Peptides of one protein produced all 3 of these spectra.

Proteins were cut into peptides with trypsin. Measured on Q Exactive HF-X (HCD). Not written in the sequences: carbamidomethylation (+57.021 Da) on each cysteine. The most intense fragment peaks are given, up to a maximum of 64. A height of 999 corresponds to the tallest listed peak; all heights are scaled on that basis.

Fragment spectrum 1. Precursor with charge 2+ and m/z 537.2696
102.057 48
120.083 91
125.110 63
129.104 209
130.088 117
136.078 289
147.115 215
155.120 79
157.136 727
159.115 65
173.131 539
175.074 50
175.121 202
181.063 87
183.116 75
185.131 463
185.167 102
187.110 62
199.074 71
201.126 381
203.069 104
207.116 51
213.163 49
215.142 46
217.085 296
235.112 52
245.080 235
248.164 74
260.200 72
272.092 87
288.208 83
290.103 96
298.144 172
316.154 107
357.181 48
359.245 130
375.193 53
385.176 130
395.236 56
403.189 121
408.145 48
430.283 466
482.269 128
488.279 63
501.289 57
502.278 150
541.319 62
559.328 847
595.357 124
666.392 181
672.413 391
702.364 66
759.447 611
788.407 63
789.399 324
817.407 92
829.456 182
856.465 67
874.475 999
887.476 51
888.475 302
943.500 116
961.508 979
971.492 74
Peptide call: DEYALSFTK (near certain, 99%)
Peak identities: 147.12 y1 | 248.16 y2 | 395.24 y3 | 482.27 y4 | 595.36 y5 | 666.39 y6 | 829.46 y7 | 245.08 b2 | 408.15 b3 | 129.10 y1-18 | 130.09 y1-17 | 217.09 a2 | 102.06 immonium E | 120.08 immonium F | 136.08 immonium Y
Looks chimeric with: LSDSLEAALR/2 at m/z 537.80, with 175.12 y1 | 201.13 b2 | 288.21 y2 | 316.15 b3 | 359.25 y3 | 403.19 b4 | 430.28 y4 | 559.33 y5 | 672.41 y6 | 759.45 y7 | 874.48 y8 | 961.51 y9

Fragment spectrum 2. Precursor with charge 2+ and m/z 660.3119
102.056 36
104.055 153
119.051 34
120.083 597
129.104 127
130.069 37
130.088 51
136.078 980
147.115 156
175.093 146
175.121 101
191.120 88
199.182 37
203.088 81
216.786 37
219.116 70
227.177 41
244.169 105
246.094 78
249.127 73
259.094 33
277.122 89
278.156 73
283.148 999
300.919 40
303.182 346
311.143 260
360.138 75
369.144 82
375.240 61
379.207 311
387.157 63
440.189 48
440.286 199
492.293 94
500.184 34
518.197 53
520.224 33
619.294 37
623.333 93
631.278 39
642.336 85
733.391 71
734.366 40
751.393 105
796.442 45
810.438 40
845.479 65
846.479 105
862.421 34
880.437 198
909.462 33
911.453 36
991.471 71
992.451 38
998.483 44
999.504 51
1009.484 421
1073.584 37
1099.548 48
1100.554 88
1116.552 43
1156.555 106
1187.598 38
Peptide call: YFEEQMITMK (near certain, 99%)
Peak identities: 147.12 y1 | 278.16 y2 | 379.21 y3 | 492.29 y4 | 623.33 y5 | 751.39 y6 | 880.44 y7 | 1009.48 y8 | 1156.56 y9 | 311.14 b2 | 440.19 b3 | 129.10 y1-18 | 130.09 y1-17 | 733.39 y6-18 | 734.37 y6-17 | 862.42 y7-18 | 991.47 y8-18 | 992.45 y8-17 | 283.15 a2 | 249.13 int FE-28 | 259.09 int EE | 277.12 int FE | 369.14 int EEQ-18 | 387.16 int EEQ | 518.20 int EEQM | 102.06 immonium E | 104.06 immonium M | 120.08 immonium F | 136.08 immonium Y

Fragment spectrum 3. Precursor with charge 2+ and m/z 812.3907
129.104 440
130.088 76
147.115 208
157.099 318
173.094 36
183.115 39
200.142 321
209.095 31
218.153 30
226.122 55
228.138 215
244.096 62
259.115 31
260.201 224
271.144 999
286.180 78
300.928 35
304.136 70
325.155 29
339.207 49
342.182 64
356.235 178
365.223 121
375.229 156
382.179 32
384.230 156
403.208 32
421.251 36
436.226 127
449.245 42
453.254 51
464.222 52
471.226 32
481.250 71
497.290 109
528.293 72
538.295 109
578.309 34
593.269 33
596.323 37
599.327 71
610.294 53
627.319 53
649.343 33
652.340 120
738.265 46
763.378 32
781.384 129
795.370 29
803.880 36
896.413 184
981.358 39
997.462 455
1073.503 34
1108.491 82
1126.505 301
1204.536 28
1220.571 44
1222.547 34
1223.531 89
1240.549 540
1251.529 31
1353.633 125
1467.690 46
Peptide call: GVNLNETDENYDIK (near certain, 99%)
Peak identities: 147.12 y1 | 260.20 y2 | 375.23 y3 | 538.30 y4 | 652.34 y5 | 781.38 y6 | 896.41 y7 | 997.46 y8 | 1126.51 y9 | 1240.55 y10 | 1353.63 y11 | 1467.69 y12 | 157.10 b2 | 271.14 b3 | 384.23 b4 | 627.32 b6 | 130.09 y1-17 | 763.38 y6-18 | 1108.49 y9-18 | 1222.55 y10-18 | 1223.53 y10-17 | 481.25 b5-17 | 610.29 b6-17 | 129.10 a2 | 356.24 a4 | 599.33 a6 | 803.88 p-17^2+ | 200.14 int NL-28 | 228.14 int NL | 244.10 int NE | 342.18 int NLN | 471.23 int NLNE

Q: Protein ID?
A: Anaerobic ribonucleoside-triphosphate reductase (nrdD, A0A291BWD3, Brochothrix thermosphacta).

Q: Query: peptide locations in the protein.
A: DEYALSFTK (168-176), GVNLNETDENYDIK (249-262), YFEEQMITMK (342-351).

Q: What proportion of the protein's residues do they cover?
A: Coverage 5% (33/623 residues).